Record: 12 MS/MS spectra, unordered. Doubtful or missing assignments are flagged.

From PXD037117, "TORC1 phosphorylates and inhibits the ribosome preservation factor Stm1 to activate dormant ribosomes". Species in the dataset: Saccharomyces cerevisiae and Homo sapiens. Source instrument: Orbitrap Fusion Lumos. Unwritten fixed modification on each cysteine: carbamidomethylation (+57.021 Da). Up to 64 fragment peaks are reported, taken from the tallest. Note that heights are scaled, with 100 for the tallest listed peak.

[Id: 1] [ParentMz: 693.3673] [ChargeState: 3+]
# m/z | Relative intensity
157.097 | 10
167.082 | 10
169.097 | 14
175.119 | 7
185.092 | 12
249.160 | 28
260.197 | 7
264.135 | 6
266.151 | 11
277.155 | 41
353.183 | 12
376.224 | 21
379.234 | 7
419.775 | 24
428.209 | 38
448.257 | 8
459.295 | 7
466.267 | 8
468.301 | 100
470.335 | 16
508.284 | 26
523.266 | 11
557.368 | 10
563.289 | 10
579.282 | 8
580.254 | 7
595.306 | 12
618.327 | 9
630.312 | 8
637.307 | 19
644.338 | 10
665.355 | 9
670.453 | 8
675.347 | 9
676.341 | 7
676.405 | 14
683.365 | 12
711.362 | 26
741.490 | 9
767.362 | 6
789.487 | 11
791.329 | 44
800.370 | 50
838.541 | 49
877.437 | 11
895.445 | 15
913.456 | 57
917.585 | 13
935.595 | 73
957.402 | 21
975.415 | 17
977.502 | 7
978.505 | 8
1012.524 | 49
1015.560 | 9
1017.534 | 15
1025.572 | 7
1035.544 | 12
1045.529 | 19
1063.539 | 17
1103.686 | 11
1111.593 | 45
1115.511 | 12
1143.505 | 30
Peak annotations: [(157.097, "internal-PS-28"), (167.082, "internal-PS-18"), (169.097, "internal-PA"), (185.092, "internal-PS"), (260.197, "y2"), (266.151, "internal-PPA"), (353.183, "internal-PAPS"), (379.234, "internal-PPAI"), (419.775, "y8^2"), (428.209, "b4-98"), (459.295, "y9-18^2"), (466.267, "internal-PPAIS"), (468.301, "y9^2"), (470.335, "y4"), (523.266, "b11-98^2"), (557.368, "y5"), (670.453, "y6"), (741.490, "y7"), (791.329, "b7"), (838.541, "y8"), (877.437, "b9-98"), (917.585, "y9-18"), (935.595, "y9"), (957.402, "b9-18"), (975.415, "b9"), (1045.529, "b11-98"), (1103.686, "y11"), (1115.511, "a11"), (1143.505, "b11")]
Peptide: RMAS[+79.9663]PPAPSPAPPAISPIIK (95%)

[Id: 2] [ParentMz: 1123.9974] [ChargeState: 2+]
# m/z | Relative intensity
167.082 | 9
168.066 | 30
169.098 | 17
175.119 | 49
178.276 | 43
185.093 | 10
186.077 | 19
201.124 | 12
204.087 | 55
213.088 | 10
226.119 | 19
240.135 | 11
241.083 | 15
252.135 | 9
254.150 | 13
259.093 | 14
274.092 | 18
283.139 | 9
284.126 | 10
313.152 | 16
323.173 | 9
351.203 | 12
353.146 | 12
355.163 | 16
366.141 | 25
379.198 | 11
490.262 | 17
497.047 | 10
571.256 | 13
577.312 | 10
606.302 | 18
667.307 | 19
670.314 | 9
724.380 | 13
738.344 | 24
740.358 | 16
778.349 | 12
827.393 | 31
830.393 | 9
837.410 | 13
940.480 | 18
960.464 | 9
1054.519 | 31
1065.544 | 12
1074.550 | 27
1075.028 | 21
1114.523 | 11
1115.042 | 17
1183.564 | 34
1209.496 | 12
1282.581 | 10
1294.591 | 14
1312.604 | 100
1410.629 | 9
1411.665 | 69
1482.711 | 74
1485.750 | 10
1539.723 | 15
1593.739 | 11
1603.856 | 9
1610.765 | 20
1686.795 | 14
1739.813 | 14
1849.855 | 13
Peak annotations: [(169.098, "b2-18"), (175.119, "y1"), (201.124, "internal-LS"), (226.119, "b3-18"), (241.083, "internal-EE-18"), (259.093, "internal-EE"), (313.152, "b4-98"), (355.163, "internal-PEQ"), (490.262, "y4"), (667.307, "b7-98"), (738.344, "b8-98"), (740.358, "y6"), (827.393, "y7"), (837.410, "b9-98"), (940.480, "y8"), (1054.519, "y9"), (1183.564, "y10"), (1294.591, "y11-18"), (1312.604, "y11"), (1411.665, "y12"), (1482.711, "y13"), (1593.739, "y14-17"), (1610.765, "y14"), (1739.813, "y15")]
Peptide: VSGS[+79.9663]PEQAVEENLSSYSLDR (55%) / VS[+79.9663]GSPEQAVEENLSSYSLDR (40%)
The fragments leave the site open.

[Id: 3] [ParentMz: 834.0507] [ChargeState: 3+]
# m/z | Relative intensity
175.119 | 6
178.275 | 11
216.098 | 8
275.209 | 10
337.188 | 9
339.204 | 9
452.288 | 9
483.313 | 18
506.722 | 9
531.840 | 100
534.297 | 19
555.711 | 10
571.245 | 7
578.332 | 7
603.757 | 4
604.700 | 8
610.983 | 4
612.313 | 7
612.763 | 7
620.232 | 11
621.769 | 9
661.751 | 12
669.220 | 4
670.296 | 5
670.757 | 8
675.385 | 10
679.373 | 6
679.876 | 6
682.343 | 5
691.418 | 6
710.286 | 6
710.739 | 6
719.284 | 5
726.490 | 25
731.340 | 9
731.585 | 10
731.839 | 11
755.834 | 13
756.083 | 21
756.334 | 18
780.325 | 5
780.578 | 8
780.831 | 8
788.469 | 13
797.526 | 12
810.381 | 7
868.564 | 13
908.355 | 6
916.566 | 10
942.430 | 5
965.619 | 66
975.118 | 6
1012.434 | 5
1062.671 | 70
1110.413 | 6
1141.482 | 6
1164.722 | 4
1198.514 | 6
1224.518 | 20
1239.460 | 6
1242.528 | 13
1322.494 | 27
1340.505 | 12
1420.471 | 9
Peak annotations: [(275.209, "y2"), (337.188, "internal-PPAA"), (339.204, "internal-PQL"), (452.288, "internal-PQLI"), (483.313, "y9^2"), (531.840, "y10^2"), (555.711, "b9-98^2"), (578.332, "internal-PAAPQL"), (604.700, "b9^2"), (612.313, "b5-98"), (620.232, "b10-98^2"), (669.220, "b10^2"), (670.757, "b11-98^2"), (710.286, "b5"), (710.739, "b11-18^2"), (719.284, "b12-98^2"), (726.490, "y6"), (797.526, "y7"), (868.564, "y8"), (908.355, "b7-98"), (965.619, "y9"), (1062.671, "y10"), (1110.413, "b9-98"), (1239.460, "b10-98"), (1340.505, "b11-98"), (1420.471, "b11-18")]
Peptide: KRES[+79.9663]ES[+79.9663]ESDETPPAAPQLIKK (70%) / KRES[+79.9663]ESES[+79.9663]DETPPAAPQLIKK (25%)
The fragments leave the site open.

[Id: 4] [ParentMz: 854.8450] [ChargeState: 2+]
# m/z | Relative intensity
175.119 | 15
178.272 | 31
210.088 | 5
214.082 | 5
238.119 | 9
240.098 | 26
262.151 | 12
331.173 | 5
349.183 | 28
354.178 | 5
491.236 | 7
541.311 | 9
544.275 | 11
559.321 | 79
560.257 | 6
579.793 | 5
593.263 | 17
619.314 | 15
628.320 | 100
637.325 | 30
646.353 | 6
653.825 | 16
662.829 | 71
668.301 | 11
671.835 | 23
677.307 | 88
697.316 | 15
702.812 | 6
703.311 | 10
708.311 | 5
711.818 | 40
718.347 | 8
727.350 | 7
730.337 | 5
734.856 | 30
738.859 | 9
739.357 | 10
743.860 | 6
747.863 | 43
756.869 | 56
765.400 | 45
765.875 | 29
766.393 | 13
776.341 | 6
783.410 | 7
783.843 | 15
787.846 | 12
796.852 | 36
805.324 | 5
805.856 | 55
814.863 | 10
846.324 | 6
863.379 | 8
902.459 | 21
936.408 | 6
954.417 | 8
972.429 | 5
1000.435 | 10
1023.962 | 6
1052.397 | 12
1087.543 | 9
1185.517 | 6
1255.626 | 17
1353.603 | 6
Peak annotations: [(175.119, "y1"), (262.151, "y2"), (331.173, "y3-18"), (349.183, "y3"), (354.178, "internal-PAGQ"), (491.236, "internal-PAGQH"), (541.311, "y5-18"), (544.275, "y10-98^2"), (559.321, "y5"), (579.793, "y11-98^2"), (593.263, "y10^2"), (668.301, "y12-18^2"), (671.835, "y13-98^2"), (677.307, "y12^2"), (708.311, "y6-18"), (711.818, "y13-18^2"), (765.400, "y7-98"), (766.393, "y7-98+i"), (805.856, "precursor-98^2"), (846.324, "b8"), (863.379, "y7"), (902.459, "y8-98"), (1000.435, "y8"), (1052.397, "b10-98"), (1087.543, "y10-98"), (1185.517, "y10"), (1255.626, "y12-98"), (1353.603, "y12")]
Peptide: S[+79.9663]TSPAGQHHS[+79.9663]PISSR (55%) / STS[+79.9663]PAGQHHS[+79.9663]PISSR (30%) / ST[+79.9663]SPAGQHHS[+79.9663]PISSR (15%)
The fragments leave the site open.

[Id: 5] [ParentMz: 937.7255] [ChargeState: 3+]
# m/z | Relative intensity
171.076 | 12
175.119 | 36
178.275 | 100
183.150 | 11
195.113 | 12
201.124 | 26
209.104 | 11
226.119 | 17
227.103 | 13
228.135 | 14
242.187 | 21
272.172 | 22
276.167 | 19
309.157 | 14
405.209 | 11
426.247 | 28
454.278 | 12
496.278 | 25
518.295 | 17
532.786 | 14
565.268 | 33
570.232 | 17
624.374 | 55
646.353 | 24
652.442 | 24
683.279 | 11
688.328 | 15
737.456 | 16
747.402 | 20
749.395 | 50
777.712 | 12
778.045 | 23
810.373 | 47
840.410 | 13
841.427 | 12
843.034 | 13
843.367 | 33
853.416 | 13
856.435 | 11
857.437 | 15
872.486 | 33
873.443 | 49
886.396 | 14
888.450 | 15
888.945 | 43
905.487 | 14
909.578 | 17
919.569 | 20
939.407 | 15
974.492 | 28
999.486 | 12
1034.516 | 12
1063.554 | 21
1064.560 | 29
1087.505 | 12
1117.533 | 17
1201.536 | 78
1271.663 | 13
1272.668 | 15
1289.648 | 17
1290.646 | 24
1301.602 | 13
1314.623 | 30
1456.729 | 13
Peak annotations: no assignments
Peptide: no confident match

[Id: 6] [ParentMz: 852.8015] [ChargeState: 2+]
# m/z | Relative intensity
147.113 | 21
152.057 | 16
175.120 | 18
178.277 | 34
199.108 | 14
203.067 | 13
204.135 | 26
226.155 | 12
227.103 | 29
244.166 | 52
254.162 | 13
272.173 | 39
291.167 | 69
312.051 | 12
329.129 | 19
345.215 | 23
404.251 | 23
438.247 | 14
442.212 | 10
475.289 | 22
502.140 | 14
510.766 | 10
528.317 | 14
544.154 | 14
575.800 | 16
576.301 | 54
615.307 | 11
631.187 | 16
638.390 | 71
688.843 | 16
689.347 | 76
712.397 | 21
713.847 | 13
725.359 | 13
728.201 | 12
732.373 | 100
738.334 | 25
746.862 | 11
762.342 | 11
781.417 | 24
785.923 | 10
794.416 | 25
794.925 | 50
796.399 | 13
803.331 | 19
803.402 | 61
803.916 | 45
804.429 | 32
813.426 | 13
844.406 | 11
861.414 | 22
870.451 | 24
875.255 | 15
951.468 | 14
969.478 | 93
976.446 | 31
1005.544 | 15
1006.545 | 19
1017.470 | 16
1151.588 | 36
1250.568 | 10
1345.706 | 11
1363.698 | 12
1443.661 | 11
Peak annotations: [(147.113, "y1"), (203.067, "b2"), (204.135, "y2"), (291.167, "y3"), (329.129, "internal-PCA"), (404.251, "y4"), (442.212, "internal-PCAI"), (475.289, "y5"), (502.140, "b5-98"), (631.187, "b6-98"), (732.373, "y7"), (861.414, "y8"), (875.255, "b8-98"), (976.446, "y9")]
Peptide: SDDS[+79.9663]DEDEPCAISGK (90%) / S[+79.9663]DDSDEDEPCAISGK (5%)
The fragments leave the site open.

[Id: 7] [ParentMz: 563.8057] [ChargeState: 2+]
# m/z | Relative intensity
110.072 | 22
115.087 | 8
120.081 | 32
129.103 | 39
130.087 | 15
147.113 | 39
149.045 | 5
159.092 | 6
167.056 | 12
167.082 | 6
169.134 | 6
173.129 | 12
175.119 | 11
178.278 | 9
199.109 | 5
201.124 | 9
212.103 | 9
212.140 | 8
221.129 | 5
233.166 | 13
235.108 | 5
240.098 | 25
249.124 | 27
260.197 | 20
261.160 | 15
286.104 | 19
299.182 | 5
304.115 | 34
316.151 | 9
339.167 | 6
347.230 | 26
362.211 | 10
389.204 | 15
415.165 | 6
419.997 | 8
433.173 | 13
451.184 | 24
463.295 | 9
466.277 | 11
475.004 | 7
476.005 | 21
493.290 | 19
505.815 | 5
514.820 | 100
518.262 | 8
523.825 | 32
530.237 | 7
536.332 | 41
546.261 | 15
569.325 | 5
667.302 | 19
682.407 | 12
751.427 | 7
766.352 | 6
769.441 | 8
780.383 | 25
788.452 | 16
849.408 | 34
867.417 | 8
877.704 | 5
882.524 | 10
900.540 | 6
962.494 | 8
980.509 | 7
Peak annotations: [(129.103, "y1-18"), (130.087, "y1-17"), (147.113, "y1"), (260.197, "y2"), (347.230, "y3"), (514.820, "precursor-98^2"), (569.325, "b5-98"), (667.302, "b5"), (682.407, "b6-98"), (769.441, "b7-98"), (780.383, "b6"), (849.408, "b7-18"), (867.417, "b7"), (882.524, "b8-98"), (962.494, "b8-18"), (980.509, "b8")]
Peptide: MRS[+79.9663]VLISLK (99%)

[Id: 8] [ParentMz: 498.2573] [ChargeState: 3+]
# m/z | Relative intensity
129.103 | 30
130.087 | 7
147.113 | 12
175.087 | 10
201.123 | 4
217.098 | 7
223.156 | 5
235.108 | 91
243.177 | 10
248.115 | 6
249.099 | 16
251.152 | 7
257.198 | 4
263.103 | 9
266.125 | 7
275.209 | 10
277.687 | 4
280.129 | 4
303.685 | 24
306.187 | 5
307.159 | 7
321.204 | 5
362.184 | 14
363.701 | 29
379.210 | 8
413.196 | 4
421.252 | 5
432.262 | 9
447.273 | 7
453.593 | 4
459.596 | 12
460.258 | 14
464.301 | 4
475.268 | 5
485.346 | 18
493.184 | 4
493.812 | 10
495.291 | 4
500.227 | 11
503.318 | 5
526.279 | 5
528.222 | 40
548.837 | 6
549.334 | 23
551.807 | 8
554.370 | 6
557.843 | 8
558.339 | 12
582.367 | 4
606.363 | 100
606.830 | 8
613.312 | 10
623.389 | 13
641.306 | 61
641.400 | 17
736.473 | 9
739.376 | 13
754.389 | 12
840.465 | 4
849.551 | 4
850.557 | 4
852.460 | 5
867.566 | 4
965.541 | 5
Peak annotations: [(129.103, "y1-18"), (130.087, "y1-17"), (147.113, "y1"), (201.123, "internal-IS"), (223.156, "internal-HL-28"), (235.108, "a2"), (243.177, "y4^2"), (251.152, "internal-HL"), (257.198, "y2-18"), (263.103, "b2"), (266.125, "internal-QH"), (275.209, "y2"), (277.687, "y5-98^2"), (321.204, "y6-98^2"), (379.210, "internal-QHL"), (413.196, "internal-FQH"), (485.346, "y4"), (500.227, "a4"), (526.279, "internal-FQHL"), (528.222, "b4"), (551.807, "y9^2"), (554.370, "y5-98"), (606.830, "y10-18^2"), (613.312, "a5"), (641.306, "b5"), (641.400, "y6-98"), (739.376, "y6"), (754.389, "b6"), (852.460, "y7"), (867.566, "y8-98"), (965.541, "y8")]
Peptide: DFQHLISS[+79.9663]PLKK (98%)

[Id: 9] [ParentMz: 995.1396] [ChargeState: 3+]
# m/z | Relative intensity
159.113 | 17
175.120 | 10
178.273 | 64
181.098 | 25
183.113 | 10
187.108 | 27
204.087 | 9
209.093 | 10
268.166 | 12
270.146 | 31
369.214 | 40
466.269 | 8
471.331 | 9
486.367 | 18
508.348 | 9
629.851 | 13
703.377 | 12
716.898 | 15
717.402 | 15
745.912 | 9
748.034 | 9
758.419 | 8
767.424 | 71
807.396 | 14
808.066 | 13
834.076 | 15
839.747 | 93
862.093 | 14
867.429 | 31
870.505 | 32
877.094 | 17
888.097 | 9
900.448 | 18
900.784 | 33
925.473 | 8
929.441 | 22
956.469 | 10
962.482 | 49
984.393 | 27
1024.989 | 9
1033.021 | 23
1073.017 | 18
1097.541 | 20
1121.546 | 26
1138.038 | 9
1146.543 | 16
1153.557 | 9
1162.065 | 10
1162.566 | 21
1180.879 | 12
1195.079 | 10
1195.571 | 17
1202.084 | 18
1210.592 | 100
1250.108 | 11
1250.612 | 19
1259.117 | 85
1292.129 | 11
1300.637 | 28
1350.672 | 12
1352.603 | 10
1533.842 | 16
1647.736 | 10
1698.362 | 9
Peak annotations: no assignments
Peptide: not identified

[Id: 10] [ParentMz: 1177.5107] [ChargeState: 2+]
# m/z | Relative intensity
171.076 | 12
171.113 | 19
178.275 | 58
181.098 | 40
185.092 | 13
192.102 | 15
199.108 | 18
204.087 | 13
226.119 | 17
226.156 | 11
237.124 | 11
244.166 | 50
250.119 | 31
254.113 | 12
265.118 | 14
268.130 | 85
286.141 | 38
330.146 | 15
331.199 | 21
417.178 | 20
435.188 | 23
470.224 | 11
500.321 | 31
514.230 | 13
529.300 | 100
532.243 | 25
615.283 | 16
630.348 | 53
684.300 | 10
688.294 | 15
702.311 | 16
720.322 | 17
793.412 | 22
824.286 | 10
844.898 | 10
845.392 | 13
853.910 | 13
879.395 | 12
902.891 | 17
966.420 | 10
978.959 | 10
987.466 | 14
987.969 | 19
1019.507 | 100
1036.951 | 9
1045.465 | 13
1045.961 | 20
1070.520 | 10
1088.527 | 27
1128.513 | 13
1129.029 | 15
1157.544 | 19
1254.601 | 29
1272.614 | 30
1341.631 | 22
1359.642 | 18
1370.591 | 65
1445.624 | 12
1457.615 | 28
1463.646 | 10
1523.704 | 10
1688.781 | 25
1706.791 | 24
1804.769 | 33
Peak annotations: [(171.113, "internal-TP-28"), (181.098, "internal-TP-18"), (185.092, "internal-SP"), (199.108, "internal-TP"), (226.156, "y2-18"), (237.124, "a2"), (244.166, "y2"), (265.118, "b2"), (268.130, "internal-PTS-18"), (286.141, "internal-PTS"), (331.199, "y3"), (435.188, "internal-SPSY"), (470.224, "internal-PTSPS"), (529.300, "y5"), (532.243, "b5-18"), (630.348, "y6"), (793.412, "y7"), (853.910, "y16-98^2"), (879.395, "b8-18"), (902.891, "y16^2"), (966.420, "b9-18"), (1019.507, "y9"), (1036.951, "y19-17^2"), (1045.465, "y19^2"), (1045.961, "y19^2+i"), (1088.527, "y10-98"), (1272.614, "y12-98"), (1359.642, "y13-98"), (1370.591, "y12"), (1457.615, "y13"), (1463.646, "b14-98"), (1706.791, "y16-98"), (1804.769, "y16")]
Peptide: YTPTSPSYSPSS[+79.9663]PEYTPTSPK (95%)

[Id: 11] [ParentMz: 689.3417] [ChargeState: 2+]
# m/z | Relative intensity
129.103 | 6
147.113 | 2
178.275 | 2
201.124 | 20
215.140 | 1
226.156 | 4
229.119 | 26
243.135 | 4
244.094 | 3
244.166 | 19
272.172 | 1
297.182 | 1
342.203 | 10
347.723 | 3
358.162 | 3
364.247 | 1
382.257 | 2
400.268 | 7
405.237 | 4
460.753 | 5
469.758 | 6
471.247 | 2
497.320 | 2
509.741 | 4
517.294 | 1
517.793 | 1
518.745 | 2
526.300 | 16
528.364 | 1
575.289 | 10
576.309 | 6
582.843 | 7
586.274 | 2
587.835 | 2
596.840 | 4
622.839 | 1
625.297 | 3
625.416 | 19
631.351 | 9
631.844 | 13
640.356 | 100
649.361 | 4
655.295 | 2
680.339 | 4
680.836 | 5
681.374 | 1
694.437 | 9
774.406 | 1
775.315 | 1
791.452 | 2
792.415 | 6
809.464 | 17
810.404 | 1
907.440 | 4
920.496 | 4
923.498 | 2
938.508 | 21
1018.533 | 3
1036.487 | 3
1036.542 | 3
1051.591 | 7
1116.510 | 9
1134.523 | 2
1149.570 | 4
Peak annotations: no assignments
Peptide: unknown

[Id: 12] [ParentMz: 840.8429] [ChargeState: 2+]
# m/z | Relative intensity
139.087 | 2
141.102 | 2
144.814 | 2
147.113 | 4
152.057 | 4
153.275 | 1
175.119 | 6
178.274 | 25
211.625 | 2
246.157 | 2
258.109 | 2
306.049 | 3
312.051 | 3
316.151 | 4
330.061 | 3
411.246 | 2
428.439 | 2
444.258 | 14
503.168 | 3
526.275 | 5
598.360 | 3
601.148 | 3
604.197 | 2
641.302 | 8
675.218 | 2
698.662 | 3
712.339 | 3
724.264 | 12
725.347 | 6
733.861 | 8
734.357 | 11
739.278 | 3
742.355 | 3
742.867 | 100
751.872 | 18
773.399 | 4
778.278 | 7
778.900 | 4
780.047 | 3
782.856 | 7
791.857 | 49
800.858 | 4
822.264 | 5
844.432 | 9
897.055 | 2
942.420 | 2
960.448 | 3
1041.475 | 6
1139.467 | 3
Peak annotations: [(175.119, "y1"), (246.157, "y2"), (411.246, "b4-98"), (444.258, "y4"), (526.275, "b5-98"), (641.302, "b6-98"), (712.339, "b7-98"), (739.278, "b6"), (773.399, "y7-98"), (791.857, "precursor-98^2"), (844.432, "y8-98")]
Peptide: RKGS[+79.9663]DDAPYS[+79.9663]PTAR (99%)